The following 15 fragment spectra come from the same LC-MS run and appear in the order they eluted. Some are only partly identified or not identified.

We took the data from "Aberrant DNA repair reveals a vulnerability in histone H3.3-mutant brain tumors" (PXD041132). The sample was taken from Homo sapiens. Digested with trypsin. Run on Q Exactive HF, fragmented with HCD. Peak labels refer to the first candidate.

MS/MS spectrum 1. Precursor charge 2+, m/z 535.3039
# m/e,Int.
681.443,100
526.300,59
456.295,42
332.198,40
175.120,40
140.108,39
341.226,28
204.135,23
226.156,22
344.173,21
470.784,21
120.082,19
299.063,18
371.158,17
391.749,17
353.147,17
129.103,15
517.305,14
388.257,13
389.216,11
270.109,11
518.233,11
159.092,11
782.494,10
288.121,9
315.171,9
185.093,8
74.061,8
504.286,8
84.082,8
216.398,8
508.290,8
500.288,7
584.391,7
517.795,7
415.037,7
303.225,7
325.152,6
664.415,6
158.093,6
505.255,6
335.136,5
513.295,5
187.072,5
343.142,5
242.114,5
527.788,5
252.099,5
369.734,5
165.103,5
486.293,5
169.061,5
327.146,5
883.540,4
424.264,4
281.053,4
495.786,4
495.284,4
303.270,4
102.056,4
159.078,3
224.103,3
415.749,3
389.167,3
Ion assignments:
681.443,y5
526.300,precursor-H2O(2+)
456.295,y3
175.120,y1
341.226,y5(2+)
226.156,int(PK)
470.784,y8(2+)
371.158,b4-H2O
391.749,y6(2+)
270.109,b3-H2O
782.494,y6
288.121,b3
74.061,immonium T
84.082,immonium K-NH3
584.391,y4
664.415,y5-NH3
158.093,y1-NH3
187.072,b2
169.061,b2-H2O
883.540,y7
102.056,a1
159.078,a2
389.167,b4
Proposed peptide: EGTTPKPK[Propionyl]R - 90%
Order taken from the database: P7-K8

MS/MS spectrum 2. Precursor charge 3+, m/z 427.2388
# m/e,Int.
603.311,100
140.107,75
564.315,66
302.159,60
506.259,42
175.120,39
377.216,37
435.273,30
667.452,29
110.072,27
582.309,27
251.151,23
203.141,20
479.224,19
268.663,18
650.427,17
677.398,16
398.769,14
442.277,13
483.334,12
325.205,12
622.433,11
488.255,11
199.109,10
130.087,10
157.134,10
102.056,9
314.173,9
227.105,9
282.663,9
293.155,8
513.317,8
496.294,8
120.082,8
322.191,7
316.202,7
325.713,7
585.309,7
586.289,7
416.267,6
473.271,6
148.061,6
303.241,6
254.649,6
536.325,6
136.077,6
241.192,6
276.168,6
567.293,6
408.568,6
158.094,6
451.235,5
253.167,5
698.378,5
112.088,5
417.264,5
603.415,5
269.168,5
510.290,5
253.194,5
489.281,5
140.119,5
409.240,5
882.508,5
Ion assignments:
603.311,y5
564.315,b4
302.159,y5(2+)
506.259,y4
175.120,y1
377.216,y3
435.273,b3
110.072,immonium H
251.151,b2
677.398,b5
199.109,int(PE-CO)
102.056,immonium E
314.173,int(K[Propionyl]E)
227.105,int(PE)
282.663,b4(2+)
293.155,y5-H2O(2+)
322.191,int(HK[Propionyl])
586.289,y5-NH3
276.168,y2
158.094,y1-NH3
451.235,int(HK[Propionyl]E)
112.088,immonium R-NH3
417.264,b3-H2O
Proposed peptide: LHK[Propionyl]EIPETTR - 90%
Order taken from the database: L1-H2

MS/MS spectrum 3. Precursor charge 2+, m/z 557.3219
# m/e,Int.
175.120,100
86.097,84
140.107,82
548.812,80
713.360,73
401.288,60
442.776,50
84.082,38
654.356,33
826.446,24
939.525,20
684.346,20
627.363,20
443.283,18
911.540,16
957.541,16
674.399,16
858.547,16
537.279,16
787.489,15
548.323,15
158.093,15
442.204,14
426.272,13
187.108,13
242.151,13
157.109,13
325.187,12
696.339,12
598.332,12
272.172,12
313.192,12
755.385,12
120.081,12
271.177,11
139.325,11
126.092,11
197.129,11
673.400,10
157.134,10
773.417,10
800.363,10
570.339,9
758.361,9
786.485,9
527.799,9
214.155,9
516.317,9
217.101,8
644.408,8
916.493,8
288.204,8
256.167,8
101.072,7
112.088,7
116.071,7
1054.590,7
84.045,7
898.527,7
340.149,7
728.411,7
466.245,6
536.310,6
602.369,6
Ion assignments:
175.120,y1
86.097,immonium L/I
548.812,precursor-NH3(2+)
713.360,b6
401.288,y3
826.446,b7
939.525,b8
911.540,a8
957.541,y8
548.323,precursor-H2O(2+)
158.093,y1-NH3
242.151,int(K[Propionyl]G)
157.109,y1-H2O
696.339,b6-NH3
598.332,b5
271.177,y2-NH3
773.417,y7
570.339,a5
214.155,int(K[Propionyl]G-CO)
516.317,y4
288.204,y2
112.088,immonium R-NH3
84.045,immonium E-H2O
Proposed peptide: RK[Propionyl]GAEDLLR - 90%
Order taken from the database: G3-E5

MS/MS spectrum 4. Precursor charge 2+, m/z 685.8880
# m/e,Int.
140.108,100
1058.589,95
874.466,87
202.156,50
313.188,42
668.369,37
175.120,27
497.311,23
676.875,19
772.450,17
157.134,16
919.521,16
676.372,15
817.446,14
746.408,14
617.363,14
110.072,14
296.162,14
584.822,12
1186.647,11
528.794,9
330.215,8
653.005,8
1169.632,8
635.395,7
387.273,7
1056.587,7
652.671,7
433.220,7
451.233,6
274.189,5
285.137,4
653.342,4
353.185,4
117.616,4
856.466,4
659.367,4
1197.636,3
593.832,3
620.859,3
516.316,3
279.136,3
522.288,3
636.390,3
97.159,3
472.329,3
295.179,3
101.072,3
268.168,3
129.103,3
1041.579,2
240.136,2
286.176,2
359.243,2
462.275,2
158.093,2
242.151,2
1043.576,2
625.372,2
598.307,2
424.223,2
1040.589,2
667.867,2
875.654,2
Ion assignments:
1058.589,y9
874.466,y8
313.188,b2
175.120,y1
497.311,b3
157.134,a1
817.446,y7
746.408,y6
617.363,y5
296.162,b2-NH3
584.822,y10-H2O(2+)
1186.647,y10
1169.632,y10-NH3
387.273,y3
274.189,y2
593.832,y10(2+)
516.316,y4
295.179,b2-H2O
101.072,immonium Q
158.093,y1-NH3
242.151,int(K[Propionyl]G)
625.372,b5
Proposed peptide: K[Propionyl]QK[Propionyl]GAETELVR - 90%
Order taken from the database: none

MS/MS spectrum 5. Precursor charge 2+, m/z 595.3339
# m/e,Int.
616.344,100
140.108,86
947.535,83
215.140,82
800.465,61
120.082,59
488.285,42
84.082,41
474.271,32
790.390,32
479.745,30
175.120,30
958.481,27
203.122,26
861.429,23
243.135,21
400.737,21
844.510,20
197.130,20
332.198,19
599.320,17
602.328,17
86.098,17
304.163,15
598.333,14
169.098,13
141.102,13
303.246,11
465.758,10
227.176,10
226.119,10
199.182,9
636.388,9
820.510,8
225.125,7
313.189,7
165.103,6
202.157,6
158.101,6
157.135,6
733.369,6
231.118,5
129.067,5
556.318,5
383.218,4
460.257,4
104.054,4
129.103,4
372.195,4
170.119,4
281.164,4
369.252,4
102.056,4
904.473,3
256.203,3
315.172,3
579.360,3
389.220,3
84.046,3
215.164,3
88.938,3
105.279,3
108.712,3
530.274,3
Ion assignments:
616.344,y4
947.535,y6
215.140,a2
800.465,y5
120.082,immonium F
488.285,y3
474.271,y6(2+)
175.120,y1
243.135,b2
400.737,y5(2+)
332.198,int(FK[Propionyl])
599.320,y4-NH3
86.098,immonium L/I
304.163,y2
598.333,y4-H2O
465.758,y6-NH3(2+)
225.125,b2-H2O
313.189,int(K[Propionyl]Q)
556.318,b4-H2O
460.257,int(FK[Propionyl]Q)
372.195,b3-H2O
102.056,a1
84.046,immonium E-H2O
Proposed peptide: EIFK[Propionyl]QK[Propionyl]ER - 90%
Order taken from the database: E1-I2

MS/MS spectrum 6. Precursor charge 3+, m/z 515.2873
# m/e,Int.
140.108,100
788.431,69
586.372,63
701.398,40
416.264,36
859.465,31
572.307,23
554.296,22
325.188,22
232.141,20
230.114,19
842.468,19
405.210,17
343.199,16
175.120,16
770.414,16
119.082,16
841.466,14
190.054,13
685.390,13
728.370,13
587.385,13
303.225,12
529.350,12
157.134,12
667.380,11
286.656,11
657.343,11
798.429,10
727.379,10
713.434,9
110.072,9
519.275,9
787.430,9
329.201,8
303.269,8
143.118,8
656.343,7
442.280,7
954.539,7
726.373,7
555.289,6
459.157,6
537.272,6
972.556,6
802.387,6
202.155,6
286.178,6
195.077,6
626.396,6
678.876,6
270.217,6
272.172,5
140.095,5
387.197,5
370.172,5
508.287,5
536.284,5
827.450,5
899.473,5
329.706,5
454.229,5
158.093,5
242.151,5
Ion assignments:
788.431,y7
586.372,y5
701.398,y6
416.264,y3
859.465,y8
572.307,b5
554.296,b5-H2O
232.141,y2
230.114,b2
343.199,b6(2+)
175.120,y1
770.414,y7-H2O
841.466,y8-H2O
685.390,b6
529.350,y4
667.380,b6-H2O
286.656,b5(2+)
954.539,y9-H2O
972.556,y9
286.178,int(TK[Propionyl])
370.172,b4-H2O
158.093,y1-NH3
242.151,int(K[Propionyl]G)
Proposed peptide: TQGTK[Propionyl]IASDGLK[Propionyl]GR - 90%
Order taken from the database: T1-Q2, G3-K5

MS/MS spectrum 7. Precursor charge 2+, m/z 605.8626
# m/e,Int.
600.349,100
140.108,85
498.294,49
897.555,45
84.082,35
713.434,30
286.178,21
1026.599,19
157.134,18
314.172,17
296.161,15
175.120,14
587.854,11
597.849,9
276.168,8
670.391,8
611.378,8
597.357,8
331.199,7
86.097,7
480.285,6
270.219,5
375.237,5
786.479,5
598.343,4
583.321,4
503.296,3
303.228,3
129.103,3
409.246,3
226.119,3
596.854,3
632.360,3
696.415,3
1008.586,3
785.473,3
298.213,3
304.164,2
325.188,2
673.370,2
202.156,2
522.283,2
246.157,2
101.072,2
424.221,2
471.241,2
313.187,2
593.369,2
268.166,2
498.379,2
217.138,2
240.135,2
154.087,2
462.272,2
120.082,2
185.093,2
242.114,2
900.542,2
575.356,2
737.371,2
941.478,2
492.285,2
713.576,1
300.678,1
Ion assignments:
600.349,y5
498.294,b3
897.555,y7
713.434,y6
286.178,a2
1026.599,y8
157.134,a1
314.172,b2
296.161,b2-H2O
175.120,y1
276.168,y2
611.378,b4
86.097,immonium L/I
480.285,b3-H2O
270.219,int(K[Propionyl]L-CO)
375.237,y3
583.321,y5-NH3
503.296,y4
226.119,int(PQ)
596.854,precursor-H2O(2+)
1008.586,y8-H2O
298.213,int(K[Propionyl]L)
325.188,int(PQV)
101.072,immonium Q
593.369,b4-H2O
300.678,y5(2+)
Proposed peptide: K[Propionyl]EK[Propionyl]LPQVTR - 90%
Order taken from the database: none

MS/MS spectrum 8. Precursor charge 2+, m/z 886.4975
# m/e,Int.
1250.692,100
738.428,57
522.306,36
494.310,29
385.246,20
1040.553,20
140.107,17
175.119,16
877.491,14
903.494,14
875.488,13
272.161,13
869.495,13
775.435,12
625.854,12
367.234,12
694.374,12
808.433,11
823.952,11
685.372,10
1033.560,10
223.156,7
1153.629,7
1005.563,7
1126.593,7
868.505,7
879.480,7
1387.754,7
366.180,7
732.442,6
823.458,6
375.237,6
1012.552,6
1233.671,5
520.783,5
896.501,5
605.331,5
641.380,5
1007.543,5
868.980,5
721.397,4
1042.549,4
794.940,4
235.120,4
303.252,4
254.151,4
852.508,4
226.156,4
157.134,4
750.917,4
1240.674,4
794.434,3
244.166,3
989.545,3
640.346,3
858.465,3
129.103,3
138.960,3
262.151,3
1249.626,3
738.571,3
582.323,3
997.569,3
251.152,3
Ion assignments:
1250.692,y11
522.306,b4
494.310,a4
385.246,b3
1040.553,y9
175.119,y1
877.491,precursor-H2O(2+)
903.494,y8
272.161,b2
869.495,b7
775.435,y7
625.854,y11(2+)
367.234,b3-H2O
694.374,y12(2+)
685.372,y12-H2O(2+)
223.156,int(LH-CO)
1153.629,y10
1387.754,y12
732.442,b6
375.237,y3
1233.671,y11-NH3
520.783,y9(2+)
605.331,y5
794.940,y14(2+) 13C
235.120,int(HP)
254.151,b2-H2O
157.134,a1
750.917,y13(2+)
794.434,y14(2+)
244.166,a2
262.151,y2
997.569,b8
251.152,int(LH)
Proposed peptide: K[Propionyl]SLHPIHQGITELSR - 85%; another sequence or form - 15%
Order taken from the database: G9-I10, T11-E12

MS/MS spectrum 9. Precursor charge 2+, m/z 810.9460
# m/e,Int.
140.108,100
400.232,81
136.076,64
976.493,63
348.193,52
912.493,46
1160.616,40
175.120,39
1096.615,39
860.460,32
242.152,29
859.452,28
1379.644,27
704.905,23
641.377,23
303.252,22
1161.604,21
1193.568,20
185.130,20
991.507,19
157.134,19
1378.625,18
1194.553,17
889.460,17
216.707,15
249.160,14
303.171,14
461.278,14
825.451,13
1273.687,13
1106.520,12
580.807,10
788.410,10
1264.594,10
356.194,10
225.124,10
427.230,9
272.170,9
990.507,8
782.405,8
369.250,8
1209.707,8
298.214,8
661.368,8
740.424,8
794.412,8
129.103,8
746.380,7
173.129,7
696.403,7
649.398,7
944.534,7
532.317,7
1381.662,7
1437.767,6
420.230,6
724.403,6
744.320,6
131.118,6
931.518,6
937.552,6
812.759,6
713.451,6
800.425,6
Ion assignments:
400.232,y3
136.076,immonium Y
976.493,y8
348.193,b3
912.493,y8-CH4SO
1160.616,y9
175.120,y1
1096.615,y9-CH4SO
641.377,y5
185.130,b2
157.134,a2
889.460,y7
461.278,b4
580.807,y9(2+)
788.410,y6
1209.707,y10-CH4SO
Proposed peptide: ALYIK[Propionyl]STM[Oxidation]GK[Propionyl]PQR - 90%
Order taken from the database: A1-L2, G9-K10, P11-Q12

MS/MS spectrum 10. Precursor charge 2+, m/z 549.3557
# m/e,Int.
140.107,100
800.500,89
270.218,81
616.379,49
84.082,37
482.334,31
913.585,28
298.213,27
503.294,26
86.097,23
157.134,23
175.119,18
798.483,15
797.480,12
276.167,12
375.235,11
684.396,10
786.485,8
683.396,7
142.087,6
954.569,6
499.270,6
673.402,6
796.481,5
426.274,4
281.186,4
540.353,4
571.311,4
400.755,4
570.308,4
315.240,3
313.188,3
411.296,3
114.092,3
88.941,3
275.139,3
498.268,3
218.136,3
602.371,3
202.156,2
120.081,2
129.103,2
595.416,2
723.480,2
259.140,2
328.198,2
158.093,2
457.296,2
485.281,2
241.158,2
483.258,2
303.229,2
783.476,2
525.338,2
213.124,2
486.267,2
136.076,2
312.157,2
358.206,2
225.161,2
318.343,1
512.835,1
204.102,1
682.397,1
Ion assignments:
800.500,y6
270.218,a2
616.379,y5
482.334,b3
913.585,y7
298.213,b2
503.294,y4
86.097,immonium L/I
157.134,a1
175.119,y1
276.167,y2
375.235,y3
426.274,int(K[Propionyl]IQ)
281.186,b2-NH3
540.353,precursor-H2O(2+)
400.755,y6(2+)
411.296,int(LK[Propionyl]I)
595.416,b4
723.480,b5
259.140,y2-NH3
158.093,y1-NH3
457.296,y7(2+)
485.281,y4-H2O
783.476,y6-NH3
525.338,int(K[Propionyl]IQV)
486.267,y4-NH3
358.206,y3-NH3
Proposed peptide: K[Propionyl]LK[Propionyl]IQVTR - 85%; K[Propionyl]LK[Propionyl]LQVTR - 5%
Mass alone cannot separate the I and L versions.
Order taken from the database: none

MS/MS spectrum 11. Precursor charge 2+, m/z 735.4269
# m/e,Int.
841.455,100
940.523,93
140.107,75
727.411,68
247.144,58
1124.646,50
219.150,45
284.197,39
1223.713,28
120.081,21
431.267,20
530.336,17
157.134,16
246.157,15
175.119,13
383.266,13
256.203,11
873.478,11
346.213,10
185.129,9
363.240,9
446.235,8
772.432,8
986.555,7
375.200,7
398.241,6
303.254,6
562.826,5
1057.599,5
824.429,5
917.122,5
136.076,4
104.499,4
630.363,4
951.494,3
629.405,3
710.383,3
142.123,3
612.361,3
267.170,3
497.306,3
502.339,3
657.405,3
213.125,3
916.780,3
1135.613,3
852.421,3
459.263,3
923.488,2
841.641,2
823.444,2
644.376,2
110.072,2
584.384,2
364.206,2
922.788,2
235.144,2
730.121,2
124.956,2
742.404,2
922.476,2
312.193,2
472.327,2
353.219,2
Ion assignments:
841.455,y7
940.523,y8
727.411,y6
247.144,b2
1124.646,y9
219.150,a2
284.197,int(VK[Propionyl])
1223.713,y10
120.081,immonium F
431.267,int(FVK[Propionyl])
530.336,b4
246.157,y2
175.119,y1
383.266,int(VK[Propionyl]V)
256.203,int(VK[Propionyl]-CO)
346.213,b3
446.235,y4
375.200,y3
398.241,int(K[Propionyl]VN)
562.826,y9(2+)
824.429,y7-NH3
630.363,y5
629.405,b5
710.383,y6-NH3
612.361,y10(2+)
497.306,int(VK[Propionyl]VN)
502.339,a4
823.444,y7-H2O
364.206,y6(2+)
353.219,int(PK[Propionyl]A)
Proposed peptide: VFVK[Propionyl]VNPK[Propionyl]AEAR - 90%
Order taken from the database: V1-F2

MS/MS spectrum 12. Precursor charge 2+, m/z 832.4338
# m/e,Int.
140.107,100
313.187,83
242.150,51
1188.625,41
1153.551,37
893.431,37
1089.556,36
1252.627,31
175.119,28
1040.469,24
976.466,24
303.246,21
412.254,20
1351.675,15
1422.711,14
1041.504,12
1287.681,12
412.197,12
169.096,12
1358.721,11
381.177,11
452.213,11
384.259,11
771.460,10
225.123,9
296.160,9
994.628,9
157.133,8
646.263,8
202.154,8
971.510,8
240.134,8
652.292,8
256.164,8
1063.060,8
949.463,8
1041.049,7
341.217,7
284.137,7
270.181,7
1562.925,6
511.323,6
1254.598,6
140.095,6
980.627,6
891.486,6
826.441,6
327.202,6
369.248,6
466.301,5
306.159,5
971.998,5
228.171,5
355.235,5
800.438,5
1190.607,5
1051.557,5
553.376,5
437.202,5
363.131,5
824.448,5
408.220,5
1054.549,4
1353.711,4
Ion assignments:
313.187,b3
242.150,b2
1188.625,y10-CH4SO
1153.551,y9
893.431,y7
1089.556,y9-CH4SO
1252.627,y10
175.119,y1
1040.469,y8
976.466,y8-CH4SO
412.254,b4
1351.675,y11
1422.711,y12
1358.721,b12
384.259,a4
225.123,b2-NH3
296.160,b3-NH3
652.292,y5
256.164,int(K[Propionyl]A)
270.181,int(AVV)
511.323,b5
306.159,y2
228.171,int(K[Propionyl]A-CO)
355.235,int(K[Propionyl]AV)
800.438,precursor-CH4SO(2+)
437.202,y3
Proposed peptide: GK[Propionyl]AVVLM[Oxidation]GK[Propionyl]NTMMR - 85%; another sequence or form - 15%
Order taken from the database: G1-K2, G8-K9, N10-T11

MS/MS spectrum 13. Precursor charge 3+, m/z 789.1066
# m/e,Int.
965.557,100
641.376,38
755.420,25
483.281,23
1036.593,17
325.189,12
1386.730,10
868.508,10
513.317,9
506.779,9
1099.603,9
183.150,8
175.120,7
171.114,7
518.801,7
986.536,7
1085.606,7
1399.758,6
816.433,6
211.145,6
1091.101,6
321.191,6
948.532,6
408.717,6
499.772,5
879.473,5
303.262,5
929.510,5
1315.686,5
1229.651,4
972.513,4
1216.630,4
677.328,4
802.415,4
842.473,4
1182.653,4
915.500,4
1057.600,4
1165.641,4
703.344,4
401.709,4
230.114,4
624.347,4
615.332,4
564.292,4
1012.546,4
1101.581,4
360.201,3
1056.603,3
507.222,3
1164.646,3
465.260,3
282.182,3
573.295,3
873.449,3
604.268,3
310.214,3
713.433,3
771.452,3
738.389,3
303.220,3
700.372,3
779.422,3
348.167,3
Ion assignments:
965.557,y8
641.376,y5
755.420,y6
483.281,y8(2+)
1036.593,y9
325.189,int(PLN)
868.508,y7
183.150,int(PI-CO)
175.120,y1
171.114,b2
518.801,y9(2+)
986.536,b9
211.145,int(PI)
321.191,y5(2+)
948.532,y8-NH3
1182.653,b11-H2O
1165.641,y10
703.344,int(PEEHPI)
624.347,y5-NH3
360.201,y3
282.182,int(PK[Propionyl])
873.449,b8
738.389,y6-NH3
Proposed peptide: VAPEEHPILLTEAPLNPK[Propionyl]ANR - 90%
Order taken from the database: V1-A2, P3-I8, L10-T11, P17-K18, A19-N20

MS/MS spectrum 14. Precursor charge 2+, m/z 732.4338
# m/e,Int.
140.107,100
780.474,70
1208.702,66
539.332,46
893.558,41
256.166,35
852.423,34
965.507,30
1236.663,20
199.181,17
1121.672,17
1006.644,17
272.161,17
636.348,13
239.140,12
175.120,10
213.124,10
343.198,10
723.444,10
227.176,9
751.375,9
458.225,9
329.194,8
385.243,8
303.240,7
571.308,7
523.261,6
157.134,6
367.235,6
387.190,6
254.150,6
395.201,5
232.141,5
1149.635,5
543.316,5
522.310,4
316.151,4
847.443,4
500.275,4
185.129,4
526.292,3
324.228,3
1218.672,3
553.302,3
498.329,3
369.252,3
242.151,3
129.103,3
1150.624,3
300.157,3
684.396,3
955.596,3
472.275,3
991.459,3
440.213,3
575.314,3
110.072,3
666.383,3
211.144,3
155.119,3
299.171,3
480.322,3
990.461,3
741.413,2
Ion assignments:
780.474,y7
1208.702,y11
539.332,y5
893.558,y8
256.166,b2
199.181,int(LL-CO)
1121.672,y10
1006.644,y9
272.161,int(K[Propionyl]S)
239.140,b2-NH3
175.120,y1
343.198,b3
227.176,int(LL)
458.225,b4
329.194,y3
571.308,b5
387.190,int(K[Propionyl]SD)
254.150,int(K[Propionyl]S-H2O)
543.316,a5
522.310,y5-NH3
316.151,int(SDL)
500.275,int(K[Propionyl]SDL)
553.302,b5-H2O
242.151,int(GK[Propionyl])
684.396,b6
440.213,b4-H2O
666.383,b6-H2O
211.144,int(PL)
741.413,b7
Proposed peptide: AK[Propionyl]SDLLGK[Propionyl]PLGPR - 90%
Order taken from the database: A1-K2, P9-L10, G11-P12

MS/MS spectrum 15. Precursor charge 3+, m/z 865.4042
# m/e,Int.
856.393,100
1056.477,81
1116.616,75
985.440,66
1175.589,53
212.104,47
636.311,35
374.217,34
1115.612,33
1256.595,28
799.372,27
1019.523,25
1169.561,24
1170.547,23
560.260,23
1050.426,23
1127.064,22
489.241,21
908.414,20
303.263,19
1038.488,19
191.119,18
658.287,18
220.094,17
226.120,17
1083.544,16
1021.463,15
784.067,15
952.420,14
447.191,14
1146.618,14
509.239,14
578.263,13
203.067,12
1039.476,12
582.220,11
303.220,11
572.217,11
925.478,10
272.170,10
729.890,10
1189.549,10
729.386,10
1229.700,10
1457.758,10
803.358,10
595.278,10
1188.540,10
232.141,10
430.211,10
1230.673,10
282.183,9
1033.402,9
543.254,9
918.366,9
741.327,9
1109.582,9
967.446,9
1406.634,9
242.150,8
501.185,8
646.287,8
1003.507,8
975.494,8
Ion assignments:
856.393,y8
1056.477,y10
985.440,y9
636.311,y6
374.217,y4
1256.595,y12
799.372,y7
1169.561,y11
489.241,y5
908.414,y16-NH3(2+)
191.119,a2
658.287,int(PNPYAD)
447.191,int(PYAD)
232.141,y2
430.211,b4
543.254,int(PNPYA)
1406.634,b12-H2O
Proposed peptide: AFPNPYADYNK[Propionyl]SLAEGYFDAAGR selected as M+1 - 80%; AFPNPYADYN[Deamidated]K[Propionyl]SLAEGYFDAAGR - 5%
Either deamidation, or the instrument picked a heavier isotope.